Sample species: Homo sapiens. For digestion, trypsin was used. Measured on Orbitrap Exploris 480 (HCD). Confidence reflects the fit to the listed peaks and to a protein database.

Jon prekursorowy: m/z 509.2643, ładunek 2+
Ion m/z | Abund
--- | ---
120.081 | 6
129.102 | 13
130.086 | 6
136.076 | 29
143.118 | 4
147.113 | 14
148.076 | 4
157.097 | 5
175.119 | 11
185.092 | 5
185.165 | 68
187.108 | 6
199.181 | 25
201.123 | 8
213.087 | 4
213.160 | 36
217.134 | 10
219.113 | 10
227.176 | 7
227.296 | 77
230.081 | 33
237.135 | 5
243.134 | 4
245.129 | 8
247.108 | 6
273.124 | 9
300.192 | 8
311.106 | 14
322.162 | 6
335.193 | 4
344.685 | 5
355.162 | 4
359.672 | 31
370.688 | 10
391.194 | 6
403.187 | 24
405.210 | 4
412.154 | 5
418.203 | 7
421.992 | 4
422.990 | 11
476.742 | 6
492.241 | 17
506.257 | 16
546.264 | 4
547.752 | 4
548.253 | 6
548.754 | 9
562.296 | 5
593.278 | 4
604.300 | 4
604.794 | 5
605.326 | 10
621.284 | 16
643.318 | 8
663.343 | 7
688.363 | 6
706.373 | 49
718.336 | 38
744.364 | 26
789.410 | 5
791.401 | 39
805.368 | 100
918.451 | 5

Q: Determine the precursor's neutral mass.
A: Neutral mass = 2 × (m/z − 1.00728) = 1016.514 Da.

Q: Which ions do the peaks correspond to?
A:
175.119	y1
405.210	y3
506.257	y4
621.284	y5
718.336	y6
359.672	y6(2+)
805.368	y7
403.187	y7(2+)
918.451	y8
213.160	b2
300.192	b3
185.165	a2

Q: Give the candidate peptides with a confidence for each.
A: VISPDTTER
Certainty: secure

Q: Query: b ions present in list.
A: b2 and b3.

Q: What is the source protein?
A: Collagen alpha-2(VI) chain (COL6A2, P12110), residues 25 to 33.